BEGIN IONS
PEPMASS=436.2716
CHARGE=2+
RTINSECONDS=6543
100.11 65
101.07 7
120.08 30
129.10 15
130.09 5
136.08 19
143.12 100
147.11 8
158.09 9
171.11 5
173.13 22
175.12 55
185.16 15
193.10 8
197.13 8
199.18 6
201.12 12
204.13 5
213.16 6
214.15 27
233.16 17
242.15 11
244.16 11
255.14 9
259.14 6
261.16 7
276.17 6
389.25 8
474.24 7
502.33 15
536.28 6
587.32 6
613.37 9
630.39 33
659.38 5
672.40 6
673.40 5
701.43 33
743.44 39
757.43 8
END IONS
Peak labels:
175.12,y1 +R
276.17,y2 +T
389.25,y3 +I
502.33,y4 +L
630.39,y5 +Q
701.43,y6 +A
171.11,b1 +(cam)-L
242.15,b2 +A
158.09,y1-NH3
259.14,y2-NH3
613.37,y5-NH3
143.12,a1
214.15,a2
101.07,imm. Q
Peptide: (cam)-LAQLITR, probability 45% or (cam)-LAQIITR, probability 45%
The I/L forms fit the peaks equally well.
Measured neutral mass: 870.529 Da

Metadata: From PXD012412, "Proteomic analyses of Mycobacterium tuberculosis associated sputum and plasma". Species listed for the study: Mycobacterium tuberculosis and Homo sapiens. The sample: extract: FASP tryptic digest. The proteins had been digested by trypsin. How were the spectra acquired? On Q Exactive, using HCD.